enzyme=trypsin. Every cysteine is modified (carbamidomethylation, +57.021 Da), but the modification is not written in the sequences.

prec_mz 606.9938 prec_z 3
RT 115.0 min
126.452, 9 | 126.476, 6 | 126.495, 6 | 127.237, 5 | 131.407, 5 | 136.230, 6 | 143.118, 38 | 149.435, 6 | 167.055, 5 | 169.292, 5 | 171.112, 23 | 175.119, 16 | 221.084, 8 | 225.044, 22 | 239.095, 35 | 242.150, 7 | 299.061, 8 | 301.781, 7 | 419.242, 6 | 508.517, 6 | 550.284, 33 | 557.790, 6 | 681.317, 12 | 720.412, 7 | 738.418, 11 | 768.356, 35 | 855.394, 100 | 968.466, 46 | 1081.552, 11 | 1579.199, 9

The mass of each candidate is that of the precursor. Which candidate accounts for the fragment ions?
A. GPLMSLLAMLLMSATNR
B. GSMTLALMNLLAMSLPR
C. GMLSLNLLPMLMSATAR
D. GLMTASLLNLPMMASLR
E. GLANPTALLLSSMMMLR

Choice E (GLANPTALLLSSMMMLR). How many b and y ions match? 1 for A, 1 for B, 1 for C, 2 for D and 11 for E.

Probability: 0.99
Annotation: a2 at 143.118; b2 at 171.112; y1 at 175.119; b3 at 242.150; y3 at 419.242; y4 at 550.284; y5 at 681.317; b8-H2O at 720.412; b8 at 738.418; y6 at 768.356; y7 at 855.394; y8 at 968.466; y9 at 1081.552